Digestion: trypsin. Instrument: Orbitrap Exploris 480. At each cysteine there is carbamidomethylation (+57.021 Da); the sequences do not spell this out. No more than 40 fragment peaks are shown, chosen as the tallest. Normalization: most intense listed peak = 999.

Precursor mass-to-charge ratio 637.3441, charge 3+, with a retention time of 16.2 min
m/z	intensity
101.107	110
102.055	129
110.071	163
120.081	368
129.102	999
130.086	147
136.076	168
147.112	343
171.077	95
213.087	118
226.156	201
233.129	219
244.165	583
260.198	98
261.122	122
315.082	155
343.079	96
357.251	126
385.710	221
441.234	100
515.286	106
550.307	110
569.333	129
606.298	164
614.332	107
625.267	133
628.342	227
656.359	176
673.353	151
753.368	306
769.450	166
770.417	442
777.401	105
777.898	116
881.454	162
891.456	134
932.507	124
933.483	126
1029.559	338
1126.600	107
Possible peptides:
1. KPDQHFKPYLSPDLPK, probability 99%
Modified residues: none; Molecular formula: C90H136N22O24; Calculated mass: 1909.0098 Da; Precursor error: +0.4 ppm; Matched intensity: 72%; Bonds covered: 12 of 15; Observed mass: 1909.010 Da; Order not shown by the fragments: D3-H5, P12-D13
Assigned peaks: {"101.107": "a1", "110.071": "imm(H)", "120.081": "imm(F)", "129.102": "y1-H2O", "130.086": "y1-NH3", "136.076": "imm(Y)", "147.112": "y1", "213.087": "PD internal", "226.156": "b2", "233.129": "PY-CO internal", "244.165": "y2", "261.122": "PY internal", "357.251": "y3", "441.234": "b7++", "515.286": "y9++", "569.333": "y5", "606.298": "b5", "656.359": "y6", "753.368": "b6", "769.450": "y7", "777.401": "b13++", "777.898": "b13++ isotope", "881.454": "b7", "891.456": "y15++", "932.507": "y8", "1029.559": "y9"}